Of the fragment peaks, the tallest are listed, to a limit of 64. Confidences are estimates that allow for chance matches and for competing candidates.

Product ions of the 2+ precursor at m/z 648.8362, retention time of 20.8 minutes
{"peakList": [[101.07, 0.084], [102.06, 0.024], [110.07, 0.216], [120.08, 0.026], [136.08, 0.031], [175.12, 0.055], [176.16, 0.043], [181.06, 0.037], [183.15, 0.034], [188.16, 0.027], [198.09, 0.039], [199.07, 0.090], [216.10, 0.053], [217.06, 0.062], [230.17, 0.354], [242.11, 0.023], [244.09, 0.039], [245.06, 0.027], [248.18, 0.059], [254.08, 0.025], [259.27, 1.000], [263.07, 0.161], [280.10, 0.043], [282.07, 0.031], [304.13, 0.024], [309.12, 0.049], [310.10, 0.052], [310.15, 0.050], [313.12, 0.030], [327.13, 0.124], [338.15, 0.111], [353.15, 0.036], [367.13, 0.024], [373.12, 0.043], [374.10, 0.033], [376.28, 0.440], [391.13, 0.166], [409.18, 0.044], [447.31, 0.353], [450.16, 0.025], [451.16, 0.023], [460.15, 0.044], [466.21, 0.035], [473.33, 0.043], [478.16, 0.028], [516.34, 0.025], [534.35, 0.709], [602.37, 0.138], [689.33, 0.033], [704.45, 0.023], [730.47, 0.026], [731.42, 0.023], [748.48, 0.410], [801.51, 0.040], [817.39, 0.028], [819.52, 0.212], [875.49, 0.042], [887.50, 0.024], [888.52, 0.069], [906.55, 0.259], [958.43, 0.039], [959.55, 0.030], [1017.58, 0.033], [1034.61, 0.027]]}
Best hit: M(+15.99)DQSATLSAK(+229.16)
Conf.: 99%
Alternative assignments: none
Elemental formula: C50[13C]4H94N13[15N]O20S | Monoisotopic mass: 1295.6594 Da | Mass error: -1.2 ppm | Explained intensity: 59% | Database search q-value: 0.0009 | From protein: Ribosomal RNA small subunit methyltransferase H (rsmH, Q07876) | Protein's organism: Bacillus subtilis
Ion assignments:
imm Q 101.07
int(QS-H2O) 198.09
b2-CH4SO 199.07
int(QS) 216.10
tag ion 230.17
int(DQ) 244.09
b2-H2O 245.06
b2 263.07
b3-CH4SO 327.13
b3-H2O 373.12
b3-NH3 374.10
y1 376.28
b3 391.13
y2 447.31
a4 450.16
b4-H2O 460.15
b4 478.16
y3-H2O 516.34
y3 534.35
y5-H2O 730.47
y5 748.48
y6-H2O 801.51
y6 819.52
y7 906.55
y8-NH3 1017.58
y8 1034.61

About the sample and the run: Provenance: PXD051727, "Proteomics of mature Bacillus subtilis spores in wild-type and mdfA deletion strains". The material is from Bacillus subtilis PY79. Conditions of this sample: strain: PY79; material: mature spores; extract: high pH reversed-phase peptide fraction; fraction: 1. Protein cleavage by trypsin. Source instrument: Orbitrap Fusion.